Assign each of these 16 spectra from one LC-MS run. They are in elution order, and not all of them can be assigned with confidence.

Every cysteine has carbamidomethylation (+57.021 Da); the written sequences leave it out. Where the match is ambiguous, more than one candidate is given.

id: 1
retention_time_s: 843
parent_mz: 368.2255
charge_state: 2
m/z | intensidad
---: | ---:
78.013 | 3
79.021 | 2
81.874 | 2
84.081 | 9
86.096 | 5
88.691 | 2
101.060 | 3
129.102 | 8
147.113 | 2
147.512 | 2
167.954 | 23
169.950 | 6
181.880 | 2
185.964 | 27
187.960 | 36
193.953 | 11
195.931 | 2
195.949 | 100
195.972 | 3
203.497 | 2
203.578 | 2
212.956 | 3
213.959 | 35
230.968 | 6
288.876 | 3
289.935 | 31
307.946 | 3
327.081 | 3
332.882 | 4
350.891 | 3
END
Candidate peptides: unidentified

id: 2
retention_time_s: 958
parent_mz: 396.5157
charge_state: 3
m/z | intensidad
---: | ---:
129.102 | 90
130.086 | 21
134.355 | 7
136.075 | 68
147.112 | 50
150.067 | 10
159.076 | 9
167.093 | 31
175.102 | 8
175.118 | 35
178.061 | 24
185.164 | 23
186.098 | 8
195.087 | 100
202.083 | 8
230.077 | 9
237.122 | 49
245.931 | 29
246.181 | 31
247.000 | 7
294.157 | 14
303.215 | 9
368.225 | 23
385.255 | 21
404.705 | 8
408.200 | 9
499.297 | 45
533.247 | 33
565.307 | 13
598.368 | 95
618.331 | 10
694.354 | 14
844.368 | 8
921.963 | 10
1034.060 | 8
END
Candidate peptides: unidentified

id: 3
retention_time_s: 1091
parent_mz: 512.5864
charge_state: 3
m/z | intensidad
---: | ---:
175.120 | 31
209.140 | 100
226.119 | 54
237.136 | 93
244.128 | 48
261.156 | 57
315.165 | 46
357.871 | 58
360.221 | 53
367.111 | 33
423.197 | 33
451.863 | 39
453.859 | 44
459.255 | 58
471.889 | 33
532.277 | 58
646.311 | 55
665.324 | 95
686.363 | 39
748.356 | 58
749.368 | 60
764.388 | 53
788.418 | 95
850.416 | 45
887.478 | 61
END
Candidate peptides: no reliable match
Some peaks fit a peptide that may have been co-isolated: HVDALEVNK, charge 2, m/z 512.78; its peaks: b2 237.136, y2 261.156, y3 360.221, b4 423.197, b6 665.324, y7 788.418, y8 887.478

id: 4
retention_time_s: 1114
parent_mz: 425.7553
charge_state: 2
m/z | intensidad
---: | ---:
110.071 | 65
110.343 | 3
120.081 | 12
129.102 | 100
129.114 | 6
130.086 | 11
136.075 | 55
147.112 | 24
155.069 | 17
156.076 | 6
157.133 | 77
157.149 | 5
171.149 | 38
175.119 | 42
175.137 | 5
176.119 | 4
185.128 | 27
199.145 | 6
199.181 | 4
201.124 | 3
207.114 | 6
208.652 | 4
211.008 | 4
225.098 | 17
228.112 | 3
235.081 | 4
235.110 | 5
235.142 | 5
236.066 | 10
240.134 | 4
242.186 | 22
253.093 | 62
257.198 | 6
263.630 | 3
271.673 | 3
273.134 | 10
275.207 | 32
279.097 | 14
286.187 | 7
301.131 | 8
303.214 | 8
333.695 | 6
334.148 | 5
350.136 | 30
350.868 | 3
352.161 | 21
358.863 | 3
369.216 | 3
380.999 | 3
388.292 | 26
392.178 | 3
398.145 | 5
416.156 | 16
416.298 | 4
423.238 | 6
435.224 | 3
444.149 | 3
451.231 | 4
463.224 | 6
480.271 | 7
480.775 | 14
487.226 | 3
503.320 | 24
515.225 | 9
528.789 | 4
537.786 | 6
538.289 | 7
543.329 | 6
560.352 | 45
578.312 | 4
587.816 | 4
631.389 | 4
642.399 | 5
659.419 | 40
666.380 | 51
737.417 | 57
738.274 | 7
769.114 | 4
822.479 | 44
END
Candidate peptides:
1) LAYDIKK (fairly high, 90%)
Mods: none
Monoisotopic mass: 849.4960 Da
Backbone bonds with an ion: 6 of 6
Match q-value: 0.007
Order not shown by the fragments: none
Peak assignments:
ion	m/z
y1	147.112
y2	275.207
y3	388.292
y4	503.320
y5	666.380
y5++	333.695
y6	737.417
y6++	369.216
b2	185.128
b4	463.224
y1-H2O	129.102
y1-NH3	130.086
y2-H2O	257.198
a2	157.133
a4	435.224
int(AYD)	350.136
int(YDI)	392.178
immonium Y	136.075
Probably co-isolated: VVDHYVGSLKR, charge 3, m/z 424.91; its peaks: y1 175.119, b2 199.145, y2 303.214, y3 416.298, b4 451.231, y5 560.352, y6 659.419, y7 822.479

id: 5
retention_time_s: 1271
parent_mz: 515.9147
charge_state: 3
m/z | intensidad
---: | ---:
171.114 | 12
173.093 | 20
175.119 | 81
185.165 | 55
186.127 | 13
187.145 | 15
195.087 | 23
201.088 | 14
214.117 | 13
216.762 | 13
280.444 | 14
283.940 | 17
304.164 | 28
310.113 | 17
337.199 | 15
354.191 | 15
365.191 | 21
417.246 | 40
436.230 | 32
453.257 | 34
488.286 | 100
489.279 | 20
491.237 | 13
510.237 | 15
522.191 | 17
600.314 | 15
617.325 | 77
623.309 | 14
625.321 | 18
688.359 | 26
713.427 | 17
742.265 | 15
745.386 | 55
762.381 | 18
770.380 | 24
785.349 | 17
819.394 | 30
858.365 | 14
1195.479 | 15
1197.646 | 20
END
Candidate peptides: no reliable match

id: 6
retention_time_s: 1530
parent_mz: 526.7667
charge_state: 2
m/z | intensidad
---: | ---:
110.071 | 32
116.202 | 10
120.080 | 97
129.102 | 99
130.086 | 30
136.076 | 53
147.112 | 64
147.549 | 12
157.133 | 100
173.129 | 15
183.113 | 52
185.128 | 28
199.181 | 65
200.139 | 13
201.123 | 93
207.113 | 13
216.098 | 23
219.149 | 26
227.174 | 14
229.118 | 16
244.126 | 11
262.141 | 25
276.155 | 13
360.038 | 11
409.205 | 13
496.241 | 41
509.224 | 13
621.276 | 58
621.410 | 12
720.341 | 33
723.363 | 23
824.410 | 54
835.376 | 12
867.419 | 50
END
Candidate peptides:
1) EVTNLSFDK (high, 98%)
Mods: none
Monoisotopic mass: 1051.5186 Da
Backbone bonds with an ion: 6 of 8
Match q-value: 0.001
Order not shown by the fragments: E1-V2, N4-L5
Peak assignments:
ion	m/z
y1	147.112
y2	262.141
y3	409.205
y4	496.241
y6	723.363
y7	824.410
b2	229.118
y1-H2O	129.102
y1-NH3	130.086
y2-H2O	244.126
a2	201.123
immonium F	120.080

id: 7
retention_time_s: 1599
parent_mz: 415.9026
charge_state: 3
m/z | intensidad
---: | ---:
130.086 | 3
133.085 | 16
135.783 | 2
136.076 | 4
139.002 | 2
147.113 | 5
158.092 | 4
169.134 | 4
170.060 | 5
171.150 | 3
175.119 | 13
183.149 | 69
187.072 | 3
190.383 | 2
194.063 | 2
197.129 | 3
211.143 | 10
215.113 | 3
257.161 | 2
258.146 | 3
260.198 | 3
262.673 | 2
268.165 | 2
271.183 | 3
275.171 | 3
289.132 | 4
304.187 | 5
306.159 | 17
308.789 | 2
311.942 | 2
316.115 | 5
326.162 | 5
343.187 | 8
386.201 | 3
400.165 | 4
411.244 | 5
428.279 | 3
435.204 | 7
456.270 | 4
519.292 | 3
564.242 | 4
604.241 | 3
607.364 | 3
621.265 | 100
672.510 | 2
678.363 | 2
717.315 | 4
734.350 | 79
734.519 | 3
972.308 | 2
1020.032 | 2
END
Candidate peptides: unidentified

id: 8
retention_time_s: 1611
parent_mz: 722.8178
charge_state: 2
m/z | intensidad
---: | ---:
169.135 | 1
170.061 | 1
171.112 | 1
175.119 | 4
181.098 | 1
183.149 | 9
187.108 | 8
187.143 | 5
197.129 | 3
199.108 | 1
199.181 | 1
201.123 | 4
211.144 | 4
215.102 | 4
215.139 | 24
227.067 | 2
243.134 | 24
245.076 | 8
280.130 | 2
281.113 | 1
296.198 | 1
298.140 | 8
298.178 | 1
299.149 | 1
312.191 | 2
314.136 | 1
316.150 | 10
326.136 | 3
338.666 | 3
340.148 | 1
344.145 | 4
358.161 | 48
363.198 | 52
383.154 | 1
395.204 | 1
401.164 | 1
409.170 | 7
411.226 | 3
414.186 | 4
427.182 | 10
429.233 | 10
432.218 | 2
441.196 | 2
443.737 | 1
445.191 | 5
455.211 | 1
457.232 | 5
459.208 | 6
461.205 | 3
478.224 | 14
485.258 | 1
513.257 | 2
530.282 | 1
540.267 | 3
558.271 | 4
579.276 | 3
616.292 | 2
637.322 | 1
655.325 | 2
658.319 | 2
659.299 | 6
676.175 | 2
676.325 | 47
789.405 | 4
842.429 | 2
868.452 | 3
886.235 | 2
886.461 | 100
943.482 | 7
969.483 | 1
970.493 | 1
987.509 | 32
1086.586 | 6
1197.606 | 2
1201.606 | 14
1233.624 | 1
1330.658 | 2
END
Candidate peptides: no confident match
Some peaks fit a peptide that may have been co-isolated: IEDVTPIPTDSTR, charge 2, m/z 722.37; its peaks: y1 175.119, b2 243.134, b3 358.161, y3 363.198, b4 457.232, y4 478.224, y5 579.276, b6 655.325, y6 676.325, y7 789.405, y8 886.461, y9 987.509, y10 1086.586, y11 1201.606

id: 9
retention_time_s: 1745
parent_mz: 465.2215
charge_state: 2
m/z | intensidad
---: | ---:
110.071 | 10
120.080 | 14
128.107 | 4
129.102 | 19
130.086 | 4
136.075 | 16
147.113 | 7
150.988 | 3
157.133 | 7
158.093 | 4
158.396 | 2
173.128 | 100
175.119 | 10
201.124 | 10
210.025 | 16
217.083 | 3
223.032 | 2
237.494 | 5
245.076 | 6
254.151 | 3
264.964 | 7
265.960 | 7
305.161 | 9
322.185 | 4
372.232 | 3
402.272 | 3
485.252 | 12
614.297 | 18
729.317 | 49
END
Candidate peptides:
1) SLDEYFR (fairly high, 95%)
Mods: none
Monoisotopic mass: 928.4290 Da
Backbone bonds with an ion: 5 of 6
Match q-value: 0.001
Order not shown by the fragments: S1-L2
Peak assignments:
ion	m/z
y1	175.119
y2	322.185
y3	485.252
y4	614.297
y5	729.317
b2	201.124
y1-NH3	158.093
y2-NH3	305.161
a2	173.128
int(DE-CO)	217.083
int(DE)	245.076
immonium F	120.080
immonium Y	136.075

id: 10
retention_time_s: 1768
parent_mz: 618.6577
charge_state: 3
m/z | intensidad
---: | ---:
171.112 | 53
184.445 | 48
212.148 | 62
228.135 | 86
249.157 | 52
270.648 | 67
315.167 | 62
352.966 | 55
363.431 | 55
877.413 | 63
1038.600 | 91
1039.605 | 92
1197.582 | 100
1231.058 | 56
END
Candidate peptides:
1) INSICNNPYLYINKK (low, 60%)
Peak assignments:
ion	m/z
y8	1038.600
b2	228.135
b3	315.167
y8 iso1	1039.605

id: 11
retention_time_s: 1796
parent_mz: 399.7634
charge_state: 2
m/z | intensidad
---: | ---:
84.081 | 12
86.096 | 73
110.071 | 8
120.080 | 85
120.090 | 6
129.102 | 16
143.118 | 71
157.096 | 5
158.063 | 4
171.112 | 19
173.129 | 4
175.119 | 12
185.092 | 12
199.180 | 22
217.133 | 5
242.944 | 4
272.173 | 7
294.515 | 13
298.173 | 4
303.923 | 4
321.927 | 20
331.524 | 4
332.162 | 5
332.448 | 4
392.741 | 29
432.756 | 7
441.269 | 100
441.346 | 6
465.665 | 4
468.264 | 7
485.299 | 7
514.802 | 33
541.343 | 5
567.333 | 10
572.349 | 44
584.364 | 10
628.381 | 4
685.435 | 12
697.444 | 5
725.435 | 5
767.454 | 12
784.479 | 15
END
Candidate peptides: no confident match

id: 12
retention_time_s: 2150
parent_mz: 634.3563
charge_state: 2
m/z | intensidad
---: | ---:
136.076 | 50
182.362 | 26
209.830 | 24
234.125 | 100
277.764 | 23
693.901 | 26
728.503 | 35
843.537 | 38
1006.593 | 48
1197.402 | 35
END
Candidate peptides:
1) NFYDILNIKK (fairly high, 90%)
Mods: none
Monoisotopic mass: 1266.6972 Da
Backbone bonds with an ion: 3 of 9
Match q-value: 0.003
Order not shown by the fragments: N1-F2, I5-K10
Peak assignments:
ion	m/z
y6	728.503
y7	843.537
y8	1006.593
a2	234.125
immonium Y	136.076

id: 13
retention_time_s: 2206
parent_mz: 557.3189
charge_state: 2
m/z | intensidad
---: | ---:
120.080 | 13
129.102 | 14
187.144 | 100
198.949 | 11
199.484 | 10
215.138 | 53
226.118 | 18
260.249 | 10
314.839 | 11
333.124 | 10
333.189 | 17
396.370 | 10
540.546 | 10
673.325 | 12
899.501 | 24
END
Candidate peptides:
1) TLLLDPQWK (medium, 75%)
Peak assignments:
ion	m/z
y2	333.189
y5	673.325
y7	899.501
b2	215.138
y1-H2O	129.102
a2	187.144
int(PQ)	226.118

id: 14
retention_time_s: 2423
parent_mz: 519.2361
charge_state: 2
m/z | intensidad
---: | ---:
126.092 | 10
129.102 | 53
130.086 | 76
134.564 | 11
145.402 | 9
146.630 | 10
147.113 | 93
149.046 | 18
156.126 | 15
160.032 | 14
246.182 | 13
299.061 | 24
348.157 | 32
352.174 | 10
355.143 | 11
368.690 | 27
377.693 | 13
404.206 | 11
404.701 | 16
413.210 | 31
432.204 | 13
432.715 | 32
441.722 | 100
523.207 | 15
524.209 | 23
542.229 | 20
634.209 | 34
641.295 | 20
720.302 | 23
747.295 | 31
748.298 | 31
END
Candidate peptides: unassigned

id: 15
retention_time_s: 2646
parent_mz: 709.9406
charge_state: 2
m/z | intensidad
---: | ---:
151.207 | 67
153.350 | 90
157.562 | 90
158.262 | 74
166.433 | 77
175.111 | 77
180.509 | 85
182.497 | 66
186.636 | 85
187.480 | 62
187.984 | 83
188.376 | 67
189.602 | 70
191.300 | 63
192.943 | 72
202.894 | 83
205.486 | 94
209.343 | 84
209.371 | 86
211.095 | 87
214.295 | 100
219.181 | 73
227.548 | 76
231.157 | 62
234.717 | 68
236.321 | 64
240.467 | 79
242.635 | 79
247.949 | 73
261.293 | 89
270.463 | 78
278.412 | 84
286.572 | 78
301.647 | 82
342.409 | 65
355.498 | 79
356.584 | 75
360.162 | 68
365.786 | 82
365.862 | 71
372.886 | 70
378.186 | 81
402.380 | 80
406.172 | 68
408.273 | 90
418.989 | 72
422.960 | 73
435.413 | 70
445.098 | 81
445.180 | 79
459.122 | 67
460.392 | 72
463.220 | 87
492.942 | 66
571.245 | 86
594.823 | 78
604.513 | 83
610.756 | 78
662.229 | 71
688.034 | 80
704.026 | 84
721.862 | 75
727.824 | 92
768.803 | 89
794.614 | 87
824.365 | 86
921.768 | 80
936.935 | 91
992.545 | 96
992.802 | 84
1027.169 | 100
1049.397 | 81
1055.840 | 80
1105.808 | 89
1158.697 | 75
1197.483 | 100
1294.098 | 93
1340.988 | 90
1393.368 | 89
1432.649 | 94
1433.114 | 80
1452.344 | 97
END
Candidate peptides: no confident match

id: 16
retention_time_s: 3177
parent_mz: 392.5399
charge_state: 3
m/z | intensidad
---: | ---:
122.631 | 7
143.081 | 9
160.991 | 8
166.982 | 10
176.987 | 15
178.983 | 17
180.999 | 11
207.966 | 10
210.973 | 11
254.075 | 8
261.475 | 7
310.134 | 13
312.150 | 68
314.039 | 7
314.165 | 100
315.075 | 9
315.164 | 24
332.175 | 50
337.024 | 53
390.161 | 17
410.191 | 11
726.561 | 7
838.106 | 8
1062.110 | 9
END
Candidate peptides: none found

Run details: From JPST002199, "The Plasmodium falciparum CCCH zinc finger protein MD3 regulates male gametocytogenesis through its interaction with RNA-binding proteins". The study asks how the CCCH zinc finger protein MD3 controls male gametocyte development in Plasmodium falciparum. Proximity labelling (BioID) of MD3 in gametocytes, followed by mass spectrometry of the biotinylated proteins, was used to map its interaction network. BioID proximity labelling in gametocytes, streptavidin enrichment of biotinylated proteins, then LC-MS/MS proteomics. Proteins were subjected to digestion with trypsin. Fragmentation: HCD.